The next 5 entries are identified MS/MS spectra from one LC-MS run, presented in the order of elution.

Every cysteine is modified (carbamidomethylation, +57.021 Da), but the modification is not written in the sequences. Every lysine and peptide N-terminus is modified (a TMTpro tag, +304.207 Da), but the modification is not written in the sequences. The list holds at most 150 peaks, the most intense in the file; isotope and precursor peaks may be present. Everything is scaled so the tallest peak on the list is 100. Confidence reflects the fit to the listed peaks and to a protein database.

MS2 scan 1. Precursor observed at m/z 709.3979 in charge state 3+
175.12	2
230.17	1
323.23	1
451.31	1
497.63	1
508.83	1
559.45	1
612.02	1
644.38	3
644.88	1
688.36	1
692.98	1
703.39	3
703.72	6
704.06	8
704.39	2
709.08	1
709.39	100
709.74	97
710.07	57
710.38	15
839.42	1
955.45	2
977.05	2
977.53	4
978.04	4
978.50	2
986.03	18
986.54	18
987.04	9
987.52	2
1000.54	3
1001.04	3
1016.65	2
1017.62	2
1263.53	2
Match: GAYQDRDKPAQIR
Chance of being right: 90%
Formula: C80[13C]14H154N24[15N]4O27
Bonds covered: 3 of 12
Marked peaks: 175.12 y1, 508.83 y6^2, 644.38 y8^2, 703.39 p-H2O^3, 703.72 p-NH3^3, 704.06 p-NH3^3 13C, 839.42 b5, 977.53 b6-H2O, 978.50 b6-NH3, 1016.65 y6

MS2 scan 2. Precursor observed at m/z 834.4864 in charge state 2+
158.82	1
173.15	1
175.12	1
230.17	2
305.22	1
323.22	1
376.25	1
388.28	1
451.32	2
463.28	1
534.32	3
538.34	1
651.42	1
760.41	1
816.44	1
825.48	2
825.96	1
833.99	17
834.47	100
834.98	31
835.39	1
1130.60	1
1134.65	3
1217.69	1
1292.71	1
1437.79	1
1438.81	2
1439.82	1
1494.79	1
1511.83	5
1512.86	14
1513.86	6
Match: ASAPESGLLSK
Chance of being right: 99%
Formula: C61[13C]14H128N14[15N]4O23
Bonds covered: 7 of 10
Marked peaks: 376.25 b1, 451.32 y1, 463.28 b2, 534.32 b3, 538.34 y2, 651.42 y3, 760.41 b5, 825.48 p-H2O^2, 825.96 p-NH3^2, 1134.65 y8, 1217.69 b10, 1292.71 y10

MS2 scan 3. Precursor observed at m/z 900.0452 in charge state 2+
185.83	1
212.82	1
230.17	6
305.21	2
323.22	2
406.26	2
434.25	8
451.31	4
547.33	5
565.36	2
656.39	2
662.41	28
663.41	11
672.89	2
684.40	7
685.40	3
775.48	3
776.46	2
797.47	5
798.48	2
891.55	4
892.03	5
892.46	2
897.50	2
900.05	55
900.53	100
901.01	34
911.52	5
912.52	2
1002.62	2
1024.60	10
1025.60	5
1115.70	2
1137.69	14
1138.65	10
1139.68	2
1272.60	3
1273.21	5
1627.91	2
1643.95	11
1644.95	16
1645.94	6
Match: ELHINLIPNK
Chance of being right: 99%
Formula: C70[13C]14H141N17[15N]4O21
Bonds covered: 9 of 9
Marked peaks: 406.26 a1, 434.25 b1, 451.31 y1, 547.33 b2, 565.36 y2, 656.39 a3, 662.41 y3, 663.41 y3 13C, 684.40 b3, 685.40 b3 13C, 797.47 b4, 798.48 b4 13C, 891.55 p-NH3^2, 900.05 p^2, 911.52 b5, 912.52 b5 13C, 1002.62 y6, 1024.60 b6, 1025.60 b6 13C, 1115.70 y7, 1137.69 b7

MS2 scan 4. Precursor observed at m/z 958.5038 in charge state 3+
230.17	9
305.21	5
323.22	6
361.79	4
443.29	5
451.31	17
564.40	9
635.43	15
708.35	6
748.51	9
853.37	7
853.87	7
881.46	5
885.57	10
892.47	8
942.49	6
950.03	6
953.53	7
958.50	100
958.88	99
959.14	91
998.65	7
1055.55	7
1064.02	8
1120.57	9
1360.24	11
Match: DSNSLAYYNMANGAVIHLALK
Chance of being right: 90%
Formula: C116[13C]14H207N29[15N]4O37S
Bonds covered: 9 of 20
Marked peaks: 305.21 cleaved tag, 443.29 y5^2, 451.31 y1, 564.40 y2, 635.43 y3, 708.35 b4, 748.51 y4, 885.57 y5, 892.47 b6, 958.50 p^3, 998.65 y6, 1055.55 b7

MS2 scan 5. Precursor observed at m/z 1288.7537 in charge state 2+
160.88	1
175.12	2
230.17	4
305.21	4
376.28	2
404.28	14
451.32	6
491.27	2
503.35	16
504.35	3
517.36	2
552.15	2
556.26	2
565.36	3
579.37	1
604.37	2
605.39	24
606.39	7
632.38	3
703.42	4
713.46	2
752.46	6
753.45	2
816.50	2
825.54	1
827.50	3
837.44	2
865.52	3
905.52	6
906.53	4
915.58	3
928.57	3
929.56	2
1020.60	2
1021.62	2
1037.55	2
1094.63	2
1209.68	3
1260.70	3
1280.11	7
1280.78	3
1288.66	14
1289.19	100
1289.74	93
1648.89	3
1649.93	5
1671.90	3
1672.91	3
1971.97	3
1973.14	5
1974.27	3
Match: VVPINTPTAAVDQTLFPGK
Chance of being right: 90%
Formula: C106[13C]14H196N24[15N]4O33
Bonds covered: 9 of 18
Marked peaks: 305.21 cleaved tag, 376.28 a1, 404.28 b1, 451.32 y1, 503.35 b2, 504.35 b2 13C, 605.39 y3, 606.39 y3 13C, 752.46 y4, 865.52 y5, 928.57 b6, 1037.55 y17^2, 1094.63 y7, 1209.68 y8, 1648.89 y13

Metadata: The study covers Homo sapiens and Bos taurus. Experimental condition: strain: Expi293; material: cell line tryptic peptides; treatment: Tris quench. The proteins had been digested by trypsin. Instrument = Orbitrap Ascend; fragmentation = HCD.